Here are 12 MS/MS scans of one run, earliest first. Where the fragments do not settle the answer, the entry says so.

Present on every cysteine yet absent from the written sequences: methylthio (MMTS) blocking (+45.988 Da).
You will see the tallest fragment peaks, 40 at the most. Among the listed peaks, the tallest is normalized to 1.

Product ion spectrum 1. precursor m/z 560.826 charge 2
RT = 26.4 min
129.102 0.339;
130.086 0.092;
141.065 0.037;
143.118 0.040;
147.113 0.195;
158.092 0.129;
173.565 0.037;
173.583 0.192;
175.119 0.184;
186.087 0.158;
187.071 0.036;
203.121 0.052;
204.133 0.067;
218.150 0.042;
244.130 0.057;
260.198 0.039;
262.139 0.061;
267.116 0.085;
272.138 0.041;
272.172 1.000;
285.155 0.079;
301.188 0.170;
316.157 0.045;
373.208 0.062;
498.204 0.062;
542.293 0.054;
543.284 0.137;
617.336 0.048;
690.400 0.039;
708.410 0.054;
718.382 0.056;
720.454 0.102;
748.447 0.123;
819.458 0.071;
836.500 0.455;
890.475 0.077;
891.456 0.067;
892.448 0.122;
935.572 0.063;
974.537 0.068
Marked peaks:
147.113: y_1 +K
373.208: y_3 +PE
836.500: y_7
935.572: y_8 +V
186.087: b_2 +NA
285.155: b_3 +V
748.447: b_7
974.537: b_9 +PE
129.102: y_1-H2O
130.086: y_1-NH3
158.092: a_2
720.454: a_7
Peptide matches:
#1 NAVPRPIPEK, probability 65%

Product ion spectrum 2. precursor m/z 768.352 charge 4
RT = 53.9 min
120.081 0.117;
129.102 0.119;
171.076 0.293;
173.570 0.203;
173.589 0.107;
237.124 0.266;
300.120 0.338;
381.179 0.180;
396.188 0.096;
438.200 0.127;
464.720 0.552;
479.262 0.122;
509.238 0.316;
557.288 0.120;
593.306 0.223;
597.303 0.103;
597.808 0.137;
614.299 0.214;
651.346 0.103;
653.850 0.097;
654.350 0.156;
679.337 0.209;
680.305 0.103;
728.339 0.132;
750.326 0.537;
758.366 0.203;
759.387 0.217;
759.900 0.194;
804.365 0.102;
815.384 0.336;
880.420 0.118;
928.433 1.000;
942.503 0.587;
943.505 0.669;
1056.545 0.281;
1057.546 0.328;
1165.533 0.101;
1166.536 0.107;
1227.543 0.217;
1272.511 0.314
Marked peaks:
557.288: y_5
614.299: y_6 +G
758.366: y_8 +GS
815.384: y_9 +G
928.433: y_10 +P(+15.99)
464.720: y_10++
1227.543: y_13 +P(+15.99)GE
804.365: y_17++
679.337: b_8
651.346: a_8
300.120: internal GEP(+15.99)
381.179: internal P(+15.99)GPP(+15.99)
396.188: internal P(+15.99)GPQ
438.200: internal P(+15.99)GPP(+15.99)G
509.238: internal P(+15.99)GPP(+15.99)GA
120.081: Imm-F
Peptide matches:
#1 GLP(+15.99)GPP(+15.99)GAP(+15.99)GPQGFQGPPGEP(+15.99)GEP(+15.99)GGSGPMGPR, probability 35%

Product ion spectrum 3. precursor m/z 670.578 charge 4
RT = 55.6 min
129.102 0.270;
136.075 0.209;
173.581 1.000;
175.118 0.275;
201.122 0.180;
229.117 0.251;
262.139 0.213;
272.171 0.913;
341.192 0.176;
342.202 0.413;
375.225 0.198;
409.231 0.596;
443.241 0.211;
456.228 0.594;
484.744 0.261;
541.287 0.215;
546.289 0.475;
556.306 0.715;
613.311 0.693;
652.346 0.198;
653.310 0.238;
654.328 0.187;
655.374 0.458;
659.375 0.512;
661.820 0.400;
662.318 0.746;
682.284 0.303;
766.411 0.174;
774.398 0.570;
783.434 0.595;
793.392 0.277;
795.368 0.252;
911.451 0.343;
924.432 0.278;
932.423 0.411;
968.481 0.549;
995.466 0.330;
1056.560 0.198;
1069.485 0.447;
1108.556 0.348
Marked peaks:
341.192: y_3 +GHK
793.392: y_7
924.432: y_8 +M
995.466: y_9 +A
1108.556: y_10 +L
654.328: y_12++ +AQ
556.306: b_5
655.374: b_6 +V
783.434: b_7 +Q
129.102: y_1-H2O
766.411: b_7-NH3
968.481: b_9-NH3
484.744: b_9-NH3++
Peptide matches:
#1 KENALVQMADGSQAQLAMSHLN(+0.98)GHK, probability 85%
Mods: deamidation on N22; Molecular formula: C111H183N35O38S2

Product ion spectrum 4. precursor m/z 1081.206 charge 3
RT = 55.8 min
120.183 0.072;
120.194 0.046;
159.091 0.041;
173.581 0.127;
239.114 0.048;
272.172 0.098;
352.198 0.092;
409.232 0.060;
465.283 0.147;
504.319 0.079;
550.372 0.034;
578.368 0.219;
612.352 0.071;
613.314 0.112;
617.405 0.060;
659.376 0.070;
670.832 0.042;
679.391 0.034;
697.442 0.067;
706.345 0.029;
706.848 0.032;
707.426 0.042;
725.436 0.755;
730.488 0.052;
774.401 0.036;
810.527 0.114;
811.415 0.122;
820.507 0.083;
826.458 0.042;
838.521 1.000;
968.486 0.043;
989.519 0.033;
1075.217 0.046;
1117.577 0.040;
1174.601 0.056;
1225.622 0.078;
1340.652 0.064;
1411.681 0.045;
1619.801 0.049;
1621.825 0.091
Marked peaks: nothing assigned
Peptide matches: not identified

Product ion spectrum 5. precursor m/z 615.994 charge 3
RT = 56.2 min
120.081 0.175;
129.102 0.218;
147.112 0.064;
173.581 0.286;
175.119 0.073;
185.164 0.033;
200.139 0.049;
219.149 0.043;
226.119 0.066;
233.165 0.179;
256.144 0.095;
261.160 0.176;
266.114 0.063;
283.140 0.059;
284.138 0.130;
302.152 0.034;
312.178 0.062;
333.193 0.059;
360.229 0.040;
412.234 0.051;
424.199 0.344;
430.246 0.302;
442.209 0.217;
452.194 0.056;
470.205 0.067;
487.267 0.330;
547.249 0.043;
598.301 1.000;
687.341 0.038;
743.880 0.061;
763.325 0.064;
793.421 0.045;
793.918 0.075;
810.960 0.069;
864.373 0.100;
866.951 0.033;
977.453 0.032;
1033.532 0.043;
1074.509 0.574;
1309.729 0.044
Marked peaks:
175.119: y_1 +R
547.249: y_4 +ENE
763.325: y_6 +SE
864.373: y_7 +T
977.453: y_8 +L
1074.509: y_9 +P
687.341: y_12++ +GNK
743.880: y_13++ +L
793.421: y_14++ +V
866.951: y_15++ +F
261.160: b_2 +IF
360.229: b_3 +V
233.165: a_2
120.081: Imm-F
793.918: y_14++ iso1
Peptide matches:
#1 IFVLGNKPLTSEENER, probability 99%
Mods: none; Molecular formula: C81H132N22O27; Specificity: one end was not made by the enzyme

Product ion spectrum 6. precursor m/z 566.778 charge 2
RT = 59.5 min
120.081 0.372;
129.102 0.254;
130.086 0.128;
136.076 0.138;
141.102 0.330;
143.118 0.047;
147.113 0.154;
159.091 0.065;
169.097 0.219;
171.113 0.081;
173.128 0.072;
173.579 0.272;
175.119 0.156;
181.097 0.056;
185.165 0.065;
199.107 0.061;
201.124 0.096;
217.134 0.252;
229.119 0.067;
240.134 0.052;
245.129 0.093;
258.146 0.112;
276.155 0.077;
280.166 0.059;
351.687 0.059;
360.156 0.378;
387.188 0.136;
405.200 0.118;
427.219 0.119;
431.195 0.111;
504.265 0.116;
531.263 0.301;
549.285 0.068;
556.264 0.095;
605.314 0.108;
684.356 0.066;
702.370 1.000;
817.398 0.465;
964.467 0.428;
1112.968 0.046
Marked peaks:
147.113: y_1 +K
276.155: y_2 +E
405.200: y_3 +E
504.265: y_4 +V
605.314: y_5 +T
702.370: y_6 +P
351.687: y_6++
817.398: y_7 +D
964.467: y_8 +F
531.263: y_9++ +P
169.097: b_2 +AP
431.195: b_4 +FD
129.102: y_1-H2O
130.086: y_1-NH3
258.146: y_2-H2O
387.188: y_3-H2O
684.356: y_6-H2O
141.102: a_2
171.113: internal PT-CO
173.128: internal TV-CO
181.097: internal PT-H2O
199.107: internal PT
201.124: internal TV
217.134: internal PF-CO
229.119: internal VE
245.129: internal PF
360.156: internal PFD
427.219: internal PTVE
556.264: internal PTVEE
120.081: Imm-F
Peptide matches:
#1 APFDPTVEEK, probability 99%
Mods: none; Molecular formula: C51H77N11O18; Specificity: one end was not made by the enzyme

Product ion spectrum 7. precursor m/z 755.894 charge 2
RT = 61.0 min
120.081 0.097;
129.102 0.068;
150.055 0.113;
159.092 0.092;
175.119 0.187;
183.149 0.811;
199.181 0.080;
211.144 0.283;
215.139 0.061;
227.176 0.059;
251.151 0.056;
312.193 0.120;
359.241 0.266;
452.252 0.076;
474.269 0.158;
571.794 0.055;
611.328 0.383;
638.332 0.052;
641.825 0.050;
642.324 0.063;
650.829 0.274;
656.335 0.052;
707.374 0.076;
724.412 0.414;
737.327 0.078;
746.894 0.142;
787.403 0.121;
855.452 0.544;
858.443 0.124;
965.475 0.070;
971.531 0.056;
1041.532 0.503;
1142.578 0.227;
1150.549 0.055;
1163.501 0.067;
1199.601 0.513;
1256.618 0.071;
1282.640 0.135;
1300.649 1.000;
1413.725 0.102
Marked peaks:
175.119: y_1 +R
359.241: y_3 +AI
474.269: y_4 +D
611.328: y_5 +H
724.412: y_6 +L
855.452: y_7 +M
1041.532: y_8 +W
1142.578: y_9 +T
571.794: y_9++
1199.601: y_10 +G
1300.649: y_11 +T
650.829: y_11++
1413.725: y_12 +I
707.374: y_12++
211.144: b_2 +PI
312.193: b_3 +T
656.335: b_6 +GTW
1282.640: y_11-H2O
641.825: y_11-H2O++
452.252: b_5-H2O
638.332: b_6-H2O
183.149: a_2
746.894: p-H2O++
215.139: internal IT
251.151: internal LH
159.092: Imm-W
642.324: y_11-H2O++ iso1
Peptide matches:
#1 PITGTWMLHDAIR, probability 99%
Mods: none; Molecular formula: C68H107N19O18S; Specificity: one end was not made by the enzyme

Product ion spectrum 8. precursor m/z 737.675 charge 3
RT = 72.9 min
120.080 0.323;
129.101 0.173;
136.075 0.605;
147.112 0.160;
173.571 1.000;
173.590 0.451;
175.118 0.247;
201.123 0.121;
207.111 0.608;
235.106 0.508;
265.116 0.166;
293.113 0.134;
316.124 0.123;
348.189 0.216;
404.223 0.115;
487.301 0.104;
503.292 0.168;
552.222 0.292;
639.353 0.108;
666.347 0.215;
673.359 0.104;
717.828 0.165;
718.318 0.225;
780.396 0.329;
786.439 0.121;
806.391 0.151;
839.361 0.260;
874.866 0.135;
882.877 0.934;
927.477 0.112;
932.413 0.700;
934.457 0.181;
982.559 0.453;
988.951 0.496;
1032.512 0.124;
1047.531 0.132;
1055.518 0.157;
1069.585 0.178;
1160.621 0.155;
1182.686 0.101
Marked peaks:
175.118: y_1 +R
404.223: y_3 +QT
503.292: y_4 +V
666.347: y_5 +Y
780.396: y_6 +N
1055.518: y_9 +GAF
717.828: y_12++ +PME(+21.98)
839.361: y_14++ +NE
882.877: y_15++ +S
932.413: y_16++ +V
988.951: y_17++ +L
235.106: b_2 +AY
348.189: b_3 +L
207.111: a_2
120.080: Imm-F
136.075: Imm-Y
Peptide matches:
#1 AYLVSNEPMEGAFNYVQTR and a sodium ion in place of a proton (+21.982 Da), position not fixed by the fragments, probability 90%

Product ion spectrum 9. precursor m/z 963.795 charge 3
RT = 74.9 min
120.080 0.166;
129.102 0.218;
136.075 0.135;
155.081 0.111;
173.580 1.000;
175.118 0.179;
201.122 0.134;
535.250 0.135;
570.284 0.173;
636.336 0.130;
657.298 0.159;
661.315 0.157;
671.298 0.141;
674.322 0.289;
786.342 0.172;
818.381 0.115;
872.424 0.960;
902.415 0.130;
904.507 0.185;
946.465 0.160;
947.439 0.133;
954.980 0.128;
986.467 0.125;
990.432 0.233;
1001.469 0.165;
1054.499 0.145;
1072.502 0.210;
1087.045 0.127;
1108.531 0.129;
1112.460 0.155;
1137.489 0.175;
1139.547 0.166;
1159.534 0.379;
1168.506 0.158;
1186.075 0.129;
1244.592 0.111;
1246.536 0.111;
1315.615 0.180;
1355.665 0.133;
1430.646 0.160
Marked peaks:
175.118: y_1 +R
674.322: y_5
872.424: y_7 +PT
1001.469: y_8 +E
1072.502: y_9 +A
1159.534: y_10 +S
1315.615: y_12 +GV
1430.646: y_13 +D
1186.075: y_22++
1108.531: b_22++
657.298: y_5-NH3
1054.499: y_9-H2O
Peptide matches:
#1 TSNTN(+0.98)GVDTILDKVDGVSAEPTPESWR, probability 70%
#2 TSN(+0.98)TNGVDTILDKVDGVSAEPTPESWR, probability 15%
The fragments leave the site open.

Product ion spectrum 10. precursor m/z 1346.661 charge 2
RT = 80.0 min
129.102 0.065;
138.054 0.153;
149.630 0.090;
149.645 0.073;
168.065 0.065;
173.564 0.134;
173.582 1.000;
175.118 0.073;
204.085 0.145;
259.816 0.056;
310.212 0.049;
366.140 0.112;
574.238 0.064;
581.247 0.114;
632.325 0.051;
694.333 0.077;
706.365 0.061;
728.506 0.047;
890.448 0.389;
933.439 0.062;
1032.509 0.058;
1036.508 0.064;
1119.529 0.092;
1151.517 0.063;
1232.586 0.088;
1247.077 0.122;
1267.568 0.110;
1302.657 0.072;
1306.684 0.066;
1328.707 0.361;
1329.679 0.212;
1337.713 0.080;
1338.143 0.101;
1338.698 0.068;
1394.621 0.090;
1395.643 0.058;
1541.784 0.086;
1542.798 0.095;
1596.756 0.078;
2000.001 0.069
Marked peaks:
581.247: y_5
694.333: y_6 +L
890.448: y_8 +PV
1119.529: y_10 +ND
1232.586: y_11 +L
1541.784: y_14 +PVL
706.365: b_5
129.102: y_1-H2O
1542.798: y_14 iso1
Peptide matches:
#1 YKEWVDQNSPVLLNDPVLCDVAK picked at isotope +1, probability 80%

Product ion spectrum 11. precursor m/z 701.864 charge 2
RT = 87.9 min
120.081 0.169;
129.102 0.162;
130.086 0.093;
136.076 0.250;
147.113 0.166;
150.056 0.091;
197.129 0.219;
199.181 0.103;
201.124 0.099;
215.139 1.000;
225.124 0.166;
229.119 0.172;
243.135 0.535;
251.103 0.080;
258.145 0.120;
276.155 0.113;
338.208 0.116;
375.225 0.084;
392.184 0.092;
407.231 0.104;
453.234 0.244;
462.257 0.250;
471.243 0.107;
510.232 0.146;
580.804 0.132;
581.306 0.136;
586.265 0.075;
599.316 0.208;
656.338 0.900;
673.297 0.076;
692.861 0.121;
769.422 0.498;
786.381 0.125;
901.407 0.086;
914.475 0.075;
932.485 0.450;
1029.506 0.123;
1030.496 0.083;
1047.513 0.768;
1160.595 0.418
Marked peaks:
147.113: y_1 +K
276.155: y_2 +E
375.225: y_3 +V
462.257: y_4 +S
599.316: y_5 +H
656.338: y_6 +G
769.422: y_7 +I
932.485: y_8 +Y
1047.513: y_9 +D
1160.595: y_10 +L
580.804: y_10++
243.135: b_2 +EL
471.243: b_4 +LD
129.102: y_1-H2O
130.086: y_1-NH3
258.145: y_2-H2O
581.306: y_5-H2O
914.475: y_8-H2O
1029.506: y_9-H2O
1030.496: y_9-NH3
225.124: b_2-H2O
338.208: b_3-H2O
453.234: b_4-H2O
215.139: a_2
692.861: p-H2O++
201.124: internal LD-CO
229.119: internal LD
392.184: internal LDY
136.076: Imm-Y
Peptide matches:
#1 ELLDYIGHSVEK, probability 80%
#2 EILDYIGHSVEK, probability 20%
Mass alone cannot separate the I and L versions.

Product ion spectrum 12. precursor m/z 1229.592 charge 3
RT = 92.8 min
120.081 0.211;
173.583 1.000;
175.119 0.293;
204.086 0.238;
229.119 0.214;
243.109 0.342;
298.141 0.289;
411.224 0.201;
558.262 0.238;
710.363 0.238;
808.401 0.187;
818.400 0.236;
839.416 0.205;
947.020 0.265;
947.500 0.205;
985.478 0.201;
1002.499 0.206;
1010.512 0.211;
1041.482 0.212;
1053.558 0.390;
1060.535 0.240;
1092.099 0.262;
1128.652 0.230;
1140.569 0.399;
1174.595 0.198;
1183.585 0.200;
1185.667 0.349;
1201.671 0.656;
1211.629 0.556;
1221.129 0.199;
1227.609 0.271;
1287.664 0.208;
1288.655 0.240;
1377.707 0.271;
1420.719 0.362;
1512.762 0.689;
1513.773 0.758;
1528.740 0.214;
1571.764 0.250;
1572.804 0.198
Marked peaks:
175.119: y_1 +R
710.363: y_5
839.416: y_6 +E
1053.558: y_8 +TI
1140.569: y_9 +S
1287.664: y_10 +F
1512.762: y_12 +PQ
243.109: b_2 +NQ
298.141: internal PAE
411.224: internal PAEL
558.262: internal PAELM(+15.99)
120.081: Imm-F
1513.773: y_12 iso1
Peptide matches:
#1 NQFPPAYAGISEVNQPAELM(+15.99)PQFSTIEYMIQR picked at isotope +1, probability 60%
#2 NQFPPAYAGISEVNQP(+15.99)AELMPQFSTIEYMIQR picked at isotope +1, probability 20%
The fragments leave the site open.

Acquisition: This sample is of Mus musculus origin. The study compares the lacrimal gland proteome of a mouse model of Sjögren's disease and aqueous-deficient dry eye with wild-type control mice. Lacrimal glands from 38-week-old male NOD-derived NOR/LtJ mice and age- and sex-matched BALB/c controls were analysed by label-free quantitative proteomics. The sample: material: lacrimal gland; strain: BALB/c; health: healthy control; time: 38 weeks of age; extract: urea lysate, S-Trap tryptic digest. The sample was digested using trypsin. The mass spectrometer used was Orbitrap Fusion ETD, with HCD as the fragmentation method.